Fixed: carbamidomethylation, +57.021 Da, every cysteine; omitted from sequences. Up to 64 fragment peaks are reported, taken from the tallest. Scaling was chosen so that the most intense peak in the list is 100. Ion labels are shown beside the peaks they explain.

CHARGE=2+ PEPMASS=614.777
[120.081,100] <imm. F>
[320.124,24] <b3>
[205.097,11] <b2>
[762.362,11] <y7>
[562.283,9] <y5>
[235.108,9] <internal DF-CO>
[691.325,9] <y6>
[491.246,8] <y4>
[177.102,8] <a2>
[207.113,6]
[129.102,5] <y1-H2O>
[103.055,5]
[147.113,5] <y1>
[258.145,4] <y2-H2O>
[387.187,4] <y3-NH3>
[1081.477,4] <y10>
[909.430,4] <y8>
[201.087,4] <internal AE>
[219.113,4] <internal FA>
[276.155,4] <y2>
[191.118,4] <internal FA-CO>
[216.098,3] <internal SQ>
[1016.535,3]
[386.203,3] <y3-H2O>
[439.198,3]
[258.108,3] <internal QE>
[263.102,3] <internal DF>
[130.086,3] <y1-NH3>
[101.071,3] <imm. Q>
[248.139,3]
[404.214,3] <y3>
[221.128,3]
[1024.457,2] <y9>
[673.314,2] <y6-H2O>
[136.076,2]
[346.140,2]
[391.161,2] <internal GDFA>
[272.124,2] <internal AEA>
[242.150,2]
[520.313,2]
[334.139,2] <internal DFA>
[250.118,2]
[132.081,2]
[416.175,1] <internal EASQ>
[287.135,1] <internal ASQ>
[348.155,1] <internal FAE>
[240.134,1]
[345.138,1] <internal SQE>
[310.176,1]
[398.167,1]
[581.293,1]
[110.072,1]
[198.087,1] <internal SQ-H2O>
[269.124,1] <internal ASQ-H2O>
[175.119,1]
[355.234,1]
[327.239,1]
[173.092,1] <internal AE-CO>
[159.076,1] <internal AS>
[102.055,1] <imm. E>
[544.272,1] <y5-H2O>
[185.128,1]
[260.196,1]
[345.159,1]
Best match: FGDFAEASQEK
ID confidence: firm, 99%
PTMs: none; Elemental formula: C54H77N13O20; Intensity explained: 85%; Order taken from the database: none

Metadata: Biological source: Synechococcus elongatus PCC 7942 = FACHB-805. Sample details: strain: PCC 7942; material: isolated thylakoid membranes; genotype: wild type; medium: BG11; treatment: growth light (40 µmol photons m-2 s-1); time: 14 days. Proteolytic enzyme: trypsin. The instrument was Q Exactive.